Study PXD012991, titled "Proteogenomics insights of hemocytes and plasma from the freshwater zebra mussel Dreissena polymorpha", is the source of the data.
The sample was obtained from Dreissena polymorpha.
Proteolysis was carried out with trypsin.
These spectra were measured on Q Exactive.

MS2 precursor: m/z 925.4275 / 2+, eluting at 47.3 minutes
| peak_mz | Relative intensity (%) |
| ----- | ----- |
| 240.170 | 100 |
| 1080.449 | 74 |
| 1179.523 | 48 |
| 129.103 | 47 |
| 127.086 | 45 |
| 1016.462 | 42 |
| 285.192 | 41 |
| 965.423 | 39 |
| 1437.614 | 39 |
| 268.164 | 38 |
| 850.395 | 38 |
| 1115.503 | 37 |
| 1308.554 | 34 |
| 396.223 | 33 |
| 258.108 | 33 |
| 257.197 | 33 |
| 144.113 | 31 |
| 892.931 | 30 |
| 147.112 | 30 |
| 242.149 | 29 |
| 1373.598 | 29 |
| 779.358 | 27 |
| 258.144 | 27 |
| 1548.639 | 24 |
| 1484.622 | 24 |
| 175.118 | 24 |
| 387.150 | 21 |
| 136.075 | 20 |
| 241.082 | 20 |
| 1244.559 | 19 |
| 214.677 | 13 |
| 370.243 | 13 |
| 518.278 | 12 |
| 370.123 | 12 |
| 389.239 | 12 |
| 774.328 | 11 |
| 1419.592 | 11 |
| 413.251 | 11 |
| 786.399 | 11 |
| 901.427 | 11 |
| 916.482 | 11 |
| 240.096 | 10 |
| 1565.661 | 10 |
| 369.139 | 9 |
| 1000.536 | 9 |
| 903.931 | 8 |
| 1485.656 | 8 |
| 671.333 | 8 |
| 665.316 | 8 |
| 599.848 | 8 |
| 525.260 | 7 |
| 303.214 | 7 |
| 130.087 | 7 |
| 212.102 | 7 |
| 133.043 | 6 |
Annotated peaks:
- y1 +K, 147.11
- y3 +LE, 389.24
- y4 +E, 518.28
- y5 +M(ox), 665.32
- y6 +N, 779.36
- y7 +A, 850.40
- y8 +D, 965.42
- y9 +D, 1080.45
- y10 +V, 1179.52
- y11 +E, 1308.55
- y12 +E, 1437.61
- y13 +Q, 1565.66
- b2 +K(carb)L, 285.19
- b3 +Q, 413.25
- b5 +EE, 671.33
- y1-H2O, 129.10
- y1-NH3, 130.09
- y2-H2O, 258.14
- y7-CH4SO, 786.40
- y8-CH4SO, 901.43
- y11-CH4SO, 1244.56
- y12-CH4SO, 1373.60
- y12-H2O, 1419.59
- y13-NH3, 1548.64
- y13-H2O++, 774.33
- b2-NH3, 268.16
- b3-NH3, 396.22
- b4-NH3, 525.26
- a1, 144.11
- a2, 257.20
- QE-H2O internal, 240.10
- LQ internal, 242.15
- QE internal, 258.11
- QEE-H2O internal, 369.14
- QEE internal, 387.15
Peptide call: K(carb)LQEEVDDANM(ox)ELEK (90%)
Chemical formula: C75H124N20O32S
Calculated monoisotopic mass: 1848.8411 Da
Explained intensity: 66%
Protein match: Myosin motor domain-containing protein (DPMN_026642, A0A9D4RDQ0)
Position in protein: 1317-1331
Protein's organism: Dreissena polymorpha
Order taken from the database: K1-L2, L13-E14